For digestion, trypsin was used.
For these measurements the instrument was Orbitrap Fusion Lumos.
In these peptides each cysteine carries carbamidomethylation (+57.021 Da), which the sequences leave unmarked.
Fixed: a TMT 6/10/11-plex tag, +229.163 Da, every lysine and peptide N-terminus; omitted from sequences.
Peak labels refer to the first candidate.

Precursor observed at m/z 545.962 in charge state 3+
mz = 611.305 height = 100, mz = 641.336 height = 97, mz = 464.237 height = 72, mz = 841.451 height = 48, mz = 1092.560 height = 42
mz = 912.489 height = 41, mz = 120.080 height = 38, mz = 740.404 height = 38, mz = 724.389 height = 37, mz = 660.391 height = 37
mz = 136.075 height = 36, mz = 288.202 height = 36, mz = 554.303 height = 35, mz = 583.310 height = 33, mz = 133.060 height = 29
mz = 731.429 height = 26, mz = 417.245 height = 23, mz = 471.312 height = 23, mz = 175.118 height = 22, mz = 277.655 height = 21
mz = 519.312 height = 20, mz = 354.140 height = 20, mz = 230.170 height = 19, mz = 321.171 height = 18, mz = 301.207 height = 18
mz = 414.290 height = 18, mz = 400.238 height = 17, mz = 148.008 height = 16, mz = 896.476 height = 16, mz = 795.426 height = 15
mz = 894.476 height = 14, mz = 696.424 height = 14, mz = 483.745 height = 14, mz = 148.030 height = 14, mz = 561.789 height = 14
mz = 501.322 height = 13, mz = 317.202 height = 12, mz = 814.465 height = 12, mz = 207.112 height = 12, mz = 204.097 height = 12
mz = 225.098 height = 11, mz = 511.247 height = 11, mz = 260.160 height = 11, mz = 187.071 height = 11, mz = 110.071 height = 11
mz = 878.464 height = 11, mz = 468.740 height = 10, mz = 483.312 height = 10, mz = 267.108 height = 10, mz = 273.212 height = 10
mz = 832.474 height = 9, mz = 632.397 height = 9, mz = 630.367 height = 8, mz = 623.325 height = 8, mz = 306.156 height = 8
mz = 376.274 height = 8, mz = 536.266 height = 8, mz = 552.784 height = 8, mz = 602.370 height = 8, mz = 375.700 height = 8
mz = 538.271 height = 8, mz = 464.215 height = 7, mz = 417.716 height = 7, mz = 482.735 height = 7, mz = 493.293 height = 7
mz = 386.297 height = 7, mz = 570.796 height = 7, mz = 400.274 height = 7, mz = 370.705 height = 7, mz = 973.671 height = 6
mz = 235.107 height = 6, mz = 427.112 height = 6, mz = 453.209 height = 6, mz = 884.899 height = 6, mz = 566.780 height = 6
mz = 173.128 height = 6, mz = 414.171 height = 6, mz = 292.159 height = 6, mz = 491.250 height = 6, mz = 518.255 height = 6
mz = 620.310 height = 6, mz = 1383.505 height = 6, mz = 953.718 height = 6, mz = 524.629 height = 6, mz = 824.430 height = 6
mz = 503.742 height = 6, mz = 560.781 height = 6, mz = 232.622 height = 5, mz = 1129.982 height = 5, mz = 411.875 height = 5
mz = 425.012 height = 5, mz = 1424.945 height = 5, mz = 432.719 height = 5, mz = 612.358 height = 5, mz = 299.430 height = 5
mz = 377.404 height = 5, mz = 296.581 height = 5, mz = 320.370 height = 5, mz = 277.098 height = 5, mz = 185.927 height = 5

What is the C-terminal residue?
Arginine, i.e. R.

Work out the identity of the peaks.
175.12 (y(1) +R), 288.20 (y(2) +L), 417.25 (y(3) +E), 554.30 (y(4) +H), 277.66 (y(4)^2), 641.34 (y(5) +S), 321.17 (y(5)^2), 740.40 (y(6) +V), 370.71 (y(6)^2), 841.45 (y(7) +T), 912.49 (y(8) +A), 317.20 (b(1) +S), 464.24 (b(2) +M[Oxidation]), 611.31 (b(3) +F), 724.39 (b(4) +L), 795.43 (b(5) +A), 896.48 (b(6) +T), 623.33 (y(5)-H2O), 824.43 (y(7)-NH3), 894.48 (y(8)-H2O), 400.24 (b(2)-CH4SO), 660.39 (b(4)-CH4SO), 731.43 (b(5)-CH4SO), 832.47 (b(6)-CH4SO), 878.46 (b(6)-H2O), 583.31 (a(3)), 524.63 (parent-CH4SO^3), 225.10 (SH internal), 267.11 (HE internal), 354.14 (SHE internal), 453.21 (VSHE internal), 110.07 (imm(H)), 120.08 (imm(F)), 230.17 (whole tag)

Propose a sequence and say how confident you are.
1. SM[Oxidation]FLATVSHELR, very high

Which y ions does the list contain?
y1, y2, y3, y4, y5, y6, y7 and y8.

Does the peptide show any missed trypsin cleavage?
No site was missed.

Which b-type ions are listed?
b1, b2, b3, b4, b5 and b6.

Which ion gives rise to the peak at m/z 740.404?
m/z 740.404 corresponds to y(6), i.e. the last 6 residues (VSHELR), charge 1+.